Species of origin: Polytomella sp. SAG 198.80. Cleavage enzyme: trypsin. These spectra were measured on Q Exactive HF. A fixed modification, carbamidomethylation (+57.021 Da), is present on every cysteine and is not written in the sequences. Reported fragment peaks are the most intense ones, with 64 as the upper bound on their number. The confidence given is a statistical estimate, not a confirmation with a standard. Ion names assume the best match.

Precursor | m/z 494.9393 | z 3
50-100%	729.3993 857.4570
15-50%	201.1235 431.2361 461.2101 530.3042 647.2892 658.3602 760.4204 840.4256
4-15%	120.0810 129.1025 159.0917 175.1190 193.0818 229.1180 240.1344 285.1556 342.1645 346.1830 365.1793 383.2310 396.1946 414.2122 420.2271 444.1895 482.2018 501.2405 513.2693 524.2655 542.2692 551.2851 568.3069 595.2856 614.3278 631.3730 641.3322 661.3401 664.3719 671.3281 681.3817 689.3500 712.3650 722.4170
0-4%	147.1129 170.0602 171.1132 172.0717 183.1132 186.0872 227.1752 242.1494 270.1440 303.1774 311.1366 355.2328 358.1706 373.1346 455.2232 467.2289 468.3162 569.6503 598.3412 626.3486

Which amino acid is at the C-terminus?
R, arginine.

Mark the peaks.
175.1190 y1 +R
303.1774 y2 +Q
431.2361 y3 +Q
530.3042 y4 +V
658.3602 y5 +Q
729.3993 y6 +A
857.4570 y7 +Q
229.1180 b2 +DL
513.2693 b5 +LGN
626.3486 b6 +I
414.2122 y3-NH3
641.3322 y5-NH3
840.4256 y7-NH3
201.1235 a2
171.1132 int(LG)
172.0717 int(GN)
227.1752 int(LL)
242.1494 int(IQ)
285.1556 int(LGN)

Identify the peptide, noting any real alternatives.
- DLLGNIQAQVQQR (99%)

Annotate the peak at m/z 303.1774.
The annotation at m/z 303.1774 is y2, which stands for the last 2 residues (QR), charge 1+.

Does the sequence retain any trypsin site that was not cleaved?
Missed cleavages: none.

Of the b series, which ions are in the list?
b2, b5 and b6.

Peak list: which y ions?
y1, y2, y3, y4, y5, y6 and y7.